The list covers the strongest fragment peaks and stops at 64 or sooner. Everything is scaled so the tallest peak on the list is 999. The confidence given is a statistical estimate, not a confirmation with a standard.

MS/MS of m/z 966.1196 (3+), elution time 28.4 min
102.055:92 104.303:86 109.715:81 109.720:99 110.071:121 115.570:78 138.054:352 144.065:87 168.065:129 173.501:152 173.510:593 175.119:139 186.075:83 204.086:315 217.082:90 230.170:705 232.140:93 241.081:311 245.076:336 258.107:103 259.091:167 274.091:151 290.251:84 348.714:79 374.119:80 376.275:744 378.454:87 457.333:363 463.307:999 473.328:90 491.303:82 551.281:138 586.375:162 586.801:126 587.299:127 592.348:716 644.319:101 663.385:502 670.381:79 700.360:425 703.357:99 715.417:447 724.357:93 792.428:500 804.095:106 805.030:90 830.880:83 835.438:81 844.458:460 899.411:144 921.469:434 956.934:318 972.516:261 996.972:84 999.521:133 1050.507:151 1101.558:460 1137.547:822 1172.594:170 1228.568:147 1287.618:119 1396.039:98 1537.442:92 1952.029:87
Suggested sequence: K[TMT6plex]VEEEQEADEEDVSEEEAESK[TMT6plex] (prob. 99%)
Protein match: Thioredoxin-related transmembrane protein 1 (TMX1, Q9H3N1)
Protein positions: 234-254
Species: Homo sapiens
Residues whose order the peaks leave open: K1-V2, E10-V13
Identified fragments: E immonium at 102.055 | SE internal at 217.082 | tag ion at 230.170 | EE-H2O internal at 241.081 | DE internal at 245.076 | EQ internal at 258.107 | EE internal at 259.091 | DEE internal at 374.119 | y1 at 376.275 | b2 at 457.333 | y2 at 463.307 | b7^2+ at 551.281 | b3 at 586.375 | b8^2+ at 586.801 | b8^2+ 13C at 587.299 | y3 at 592.348 | b9^2+ at 644.319 | y4 at 663.385 | b4 at 715.417 | y5 at 792.428 | b5 at 844.458 | y6 at 921.469 | b6 at 972.516 | y7 at 1050.507 | b7 at 1101.558 | y8 at 1137.547 | b8 at 1172.594 | b9 at 1287.618

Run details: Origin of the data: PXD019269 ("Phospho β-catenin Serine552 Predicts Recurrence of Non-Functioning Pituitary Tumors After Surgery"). Sample from Homo sapiens. Recorded for this sample: material: pituitary tumour tissue; clinical group: non-functioning pituitary tumour; extract: TiO2 phosphopeptide enrichment; tmt channels: non-invasive/non-recurrent (126), invasive (127, 129), recurrent (130); fraction: bRPLC fraction 12. The protein sample was treated with trypsin for digestion. Mass spectrometer LTQ Orbitrap, fragmentation HCD.